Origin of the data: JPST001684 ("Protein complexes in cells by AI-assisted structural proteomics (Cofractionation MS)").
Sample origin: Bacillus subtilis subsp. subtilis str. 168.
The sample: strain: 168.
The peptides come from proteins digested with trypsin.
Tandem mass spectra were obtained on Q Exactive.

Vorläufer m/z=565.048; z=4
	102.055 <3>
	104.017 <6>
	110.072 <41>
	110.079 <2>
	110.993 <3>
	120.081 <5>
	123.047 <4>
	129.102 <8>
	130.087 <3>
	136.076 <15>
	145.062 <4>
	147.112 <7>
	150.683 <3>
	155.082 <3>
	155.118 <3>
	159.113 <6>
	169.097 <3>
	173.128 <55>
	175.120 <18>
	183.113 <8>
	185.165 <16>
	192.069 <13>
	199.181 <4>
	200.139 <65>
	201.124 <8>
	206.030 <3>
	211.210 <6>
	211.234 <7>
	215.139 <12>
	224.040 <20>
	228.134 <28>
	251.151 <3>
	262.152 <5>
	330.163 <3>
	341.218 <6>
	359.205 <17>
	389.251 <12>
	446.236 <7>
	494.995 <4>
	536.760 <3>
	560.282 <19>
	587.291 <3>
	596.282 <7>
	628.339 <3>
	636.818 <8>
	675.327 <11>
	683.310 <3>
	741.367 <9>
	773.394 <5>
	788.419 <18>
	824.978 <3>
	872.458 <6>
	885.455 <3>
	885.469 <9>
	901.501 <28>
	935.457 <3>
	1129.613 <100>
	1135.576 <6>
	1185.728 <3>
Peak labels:
- y1 +R, 175.120
- y2 +S, 262.152
- y3 +P, 359.205
- y4 +S, 446.236
- y5 +N, 560.282
- y8 +GGV, 773.394
- y9 +V, 872.458
- b2 +SI, 201.124
- b3 +E, 330.163
- b10, 1135.576
- b11++ +H, 636.818
- b2-H2O, 183.113
- a2, 173.128
- imm. E, 102.055
- imm. H, 110.072
Best candidate: SIELHNEALQHIVGGVNSPSR
Conf.: firm
Runners-up: none in contention
Modified residues: none
Formula: C96H157N31O32
Calculated monoisotopic mass: 2256.1611 Da
Share of listed intensity explained: 30%
Backbone bonds with an ion: 11 of 20
Protein's organism: Bacillus subtilis
Measured neutral mass: 2256.163 Da
Residues whose order the peaks leave open: S1-I2, L4-Q10, G14-V16